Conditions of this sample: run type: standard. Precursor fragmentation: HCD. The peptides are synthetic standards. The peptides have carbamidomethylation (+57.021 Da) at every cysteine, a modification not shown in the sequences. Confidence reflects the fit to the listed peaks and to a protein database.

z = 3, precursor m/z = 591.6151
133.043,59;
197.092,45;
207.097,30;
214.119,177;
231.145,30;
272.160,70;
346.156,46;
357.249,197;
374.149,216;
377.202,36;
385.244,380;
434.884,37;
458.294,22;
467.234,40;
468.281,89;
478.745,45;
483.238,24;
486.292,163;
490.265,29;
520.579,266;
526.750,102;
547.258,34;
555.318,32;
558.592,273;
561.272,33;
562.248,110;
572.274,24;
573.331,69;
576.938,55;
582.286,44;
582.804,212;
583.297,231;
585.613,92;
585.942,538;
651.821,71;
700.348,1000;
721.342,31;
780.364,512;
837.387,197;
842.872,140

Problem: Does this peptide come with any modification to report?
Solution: Negative.

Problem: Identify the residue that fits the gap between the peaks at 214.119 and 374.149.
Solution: The gap equals 160.030 and corresponds to cysteine (C) with carbamidomethylation, which has a residue mass of 160.031.

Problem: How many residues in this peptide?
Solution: Its length is 14 residues.

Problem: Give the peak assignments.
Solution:
imm. C(cam) 133.043
b2-NH3 197.092
b2 214.119
a3 346.156
b3 374.149
y11+++ 467.234
y7++ 483.238
y12+++ 520.579
y8++ 526.750
b9++ 547.258
y13+++ 558.592
y9++ 583.297
precursor-H2O+++ 585.613
precursor-NH3+++ 585.942
y10++ 651.821
y11++ 700.348
b6 721.342
y12++ 780.364
y13++ 837.387

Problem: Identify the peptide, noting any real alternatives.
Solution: VNCPHLSREFCTPR (confidence 99%)